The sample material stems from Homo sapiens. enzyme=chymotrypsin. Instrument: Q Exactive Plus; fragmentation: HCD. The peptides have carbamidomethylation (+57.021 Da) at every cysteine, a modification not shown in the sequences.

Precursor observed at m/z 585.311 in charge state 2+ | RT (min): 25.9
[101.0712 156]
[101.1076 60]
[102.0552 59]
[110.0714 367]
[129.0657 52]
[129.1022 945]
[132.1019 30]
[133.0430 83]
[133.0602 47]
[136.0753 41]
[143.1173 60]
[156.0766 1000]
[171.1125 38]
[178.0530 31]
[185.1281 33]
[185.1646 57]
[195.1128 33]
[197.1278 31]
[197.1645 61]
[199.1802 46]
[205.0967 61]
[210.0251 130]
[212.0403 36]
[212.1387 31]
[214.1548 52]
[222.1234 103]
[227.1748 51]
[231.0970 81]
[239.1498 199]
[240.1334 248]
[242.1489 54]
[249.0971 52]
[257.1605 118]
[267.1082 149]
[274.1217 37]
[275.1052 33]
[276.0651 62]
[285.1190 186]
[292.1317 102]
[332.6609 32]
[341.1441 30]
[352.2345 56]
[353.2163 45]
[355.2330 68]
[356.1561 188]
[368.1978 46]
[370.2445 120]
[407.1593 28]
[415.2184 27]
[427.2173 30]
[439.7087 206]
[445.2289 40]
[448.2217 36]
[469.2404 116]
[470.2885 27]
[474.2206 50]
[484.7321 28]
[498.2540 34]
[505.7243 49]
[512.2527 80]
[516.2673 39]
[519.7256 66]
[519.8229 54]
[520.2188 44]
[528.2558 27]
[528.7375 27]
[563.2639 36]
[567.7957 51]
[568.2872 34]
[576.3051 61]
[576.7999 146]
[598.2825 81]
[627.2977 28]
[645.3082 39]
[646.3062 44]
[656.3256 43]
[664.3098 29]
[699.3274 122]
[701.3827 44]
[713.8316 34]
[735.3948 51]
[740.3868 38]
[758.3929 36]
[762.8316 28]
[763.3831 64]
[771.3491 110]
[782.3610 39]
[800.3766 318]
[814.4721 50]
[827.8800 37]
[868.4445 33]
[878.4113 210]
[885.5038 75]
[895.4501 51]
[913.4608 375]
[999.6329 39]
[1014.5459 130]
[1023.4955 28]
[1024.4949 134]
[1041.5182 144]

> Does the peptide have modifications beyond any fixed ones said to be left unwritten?
None to report.

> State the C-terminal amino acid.
Histidine (H)

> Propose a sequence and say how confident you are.
KQITTELAEH
Probability correct: 0.99

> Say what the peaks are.
imm Q 101.0712; a1 101.1076; imm E 102.0552; imm H 110.0714; y1 156.0766; int(LA) 185.1281; int(QI-CO) 214.1548; int(TE) 231.0970; b2-H2O 239.1498; b2-NH3 240.1334; int(QI) 242.1489; b2 257.1605; y2-H2O 267.1082; y2 285.1190; b3-H2O 352.2345; b3-NH3 353.2163; y3 356.1561; b3 370.2445; int(TELA) 415.2184; int(ITTE) 445.2289; y4 469.2404; prec-H2O²⁺ 576.3051; prec-NH3²⁺ 576.7999; y5 598.2825; y6 699.3274; b6 701.3827; y7-H2O 782.3610; y7 800.3766; b7 814.4721; b8 885.5038; y8-H2O 895.4501; y8 913.4608; b9 1014.5459; y9-NH3 1024.4949; y9 1041.5182

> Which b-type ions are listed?
b2, b3, b6, b7, b8 and b9.

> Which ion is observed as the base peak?
m/z 156.0766 corresponds to y1, i.e. the last residue (H), charge 1+.

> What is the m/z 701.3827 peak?
The peak at m/z 701.3827 belongs to b6, i.e. the first 6 residues (KQITTE), charge 1+.

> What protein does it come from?
PH and SEC7 domain-containing protein 3 (PSD3, Q9NYI0), residues 941 to 950.